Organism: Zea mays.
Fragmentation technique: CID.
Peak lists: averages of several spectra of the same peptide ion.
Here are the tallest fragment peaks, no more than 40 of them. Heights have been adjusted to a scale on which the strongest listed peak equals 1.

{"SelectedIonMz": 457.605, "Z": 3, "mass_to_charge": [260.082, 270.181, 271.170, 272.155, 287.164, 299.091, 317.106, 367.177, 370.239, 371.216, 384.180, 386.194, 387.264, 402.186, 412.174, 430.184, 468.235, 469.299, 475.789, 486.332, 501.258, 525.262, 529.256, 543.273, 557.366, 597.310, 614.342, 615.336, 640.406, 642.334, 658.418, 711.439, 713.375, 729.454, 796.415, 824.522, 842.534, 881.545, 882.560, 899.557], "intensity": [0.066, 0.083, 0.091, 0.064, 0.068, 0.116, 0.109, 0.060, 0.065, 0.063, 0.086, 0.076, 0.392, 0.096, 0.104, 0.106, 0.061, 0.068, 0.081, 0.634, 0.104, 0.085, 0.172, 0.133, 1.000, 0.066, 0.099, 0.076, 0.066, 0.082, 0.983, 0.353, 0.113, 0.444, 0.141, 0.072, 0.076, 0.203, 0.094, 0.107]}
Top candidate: LVDGSGLATAVVLR
Certainty: 99%
Mods: none
Intensity explained: 82%
Bonds covered: 7 of 13
Order taken from the database: L1-S5, V12-R14
Ion assignments:
387.26,y3 +VLR
486.33,y4 +V
557.37,y5 +A
658.42,y6 +T
729.45,y7 +A
842.53,y8 +L
899.56,y9 +G
529.26,b6
642.33,b7 +L
713.38,b8 +A
271.17,y2-NH3
370.24,y3-NH3
640.41,y6-H2O
711.44,y7-H2O
824.52,y8-H2O
881.55,y9-H2O
796.42,b9-H2O
501.26,a6
614.34,a7
260.08,DGS internal
270.18,AVV internal
272.16,TAV internal
317.11,DGSG internal
615.34,a7 M+1
882.56,y9-H2O M+1